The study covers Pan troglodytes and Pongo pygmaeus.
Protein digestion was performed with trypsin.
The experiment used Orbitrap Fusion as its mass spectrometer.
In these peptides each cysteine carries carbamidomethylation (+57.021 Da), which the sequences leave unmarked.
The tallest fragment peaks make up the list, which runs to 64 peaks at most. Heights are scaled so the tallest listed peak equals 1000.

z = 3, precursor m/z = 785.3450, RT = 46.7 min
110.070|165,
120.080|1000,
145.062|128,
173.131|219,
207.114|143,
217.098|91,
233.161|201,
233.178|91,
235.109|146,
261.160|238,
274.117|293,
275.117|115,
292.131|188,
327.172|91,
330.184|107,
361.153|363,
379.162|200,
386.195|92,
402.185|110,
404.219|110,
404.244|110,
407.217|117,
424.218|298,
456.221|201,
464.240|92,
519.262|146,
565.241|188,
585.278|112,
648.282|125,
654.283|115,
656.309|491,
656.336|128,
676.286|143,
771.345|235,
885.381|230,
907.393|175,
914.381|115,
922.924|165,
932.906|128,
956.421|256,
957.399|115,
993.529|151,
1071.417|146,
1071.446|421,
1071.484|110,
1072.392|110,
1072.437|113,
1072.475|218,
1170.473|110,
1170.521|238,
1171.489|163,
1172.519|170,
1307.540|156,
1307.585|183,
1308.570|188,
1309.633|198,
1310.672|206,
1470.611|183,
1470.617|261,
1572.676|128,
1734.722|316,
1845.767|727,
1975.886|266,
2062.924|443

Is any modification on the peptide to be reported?
No modifications to list.

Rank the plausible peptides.
1. GSFSIQYTYHVDANDHDQTR | confident, 99%

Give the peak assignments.
120.080	immonium F
1845.767	y15-NH3
656.309	y5
2062.924	y17
1071.446	y9
361.153	b4-H2O
1734.722	y14
274.117	b3-H2O
1975.886	y16
1470.617	y12
956.421	y8
1170.521	y10
771.345	y6
885.381	y7
379.162	b4
565.241	int(YTYH)
292.131	b3
1307.585	y11
110.070	immonium H
235.109	int(SF)
519.262	y4
207.114	int(SF-CO)
145.062	b2
654.283	y11++
404.219	y3
217.098	int(SF-H2O)

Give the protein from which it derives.
Semenogelin I isoform a preproprotein (SEMG1, A4K2P2, Pan troglodytes), residues 61 to 80 (shared; other genes: 1).

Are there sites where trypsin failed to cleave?
None.

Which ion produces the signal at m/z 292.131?
The signal at m/z 292.131 corresponds to b3, namely the first 3 residues (GSF), charge 1+.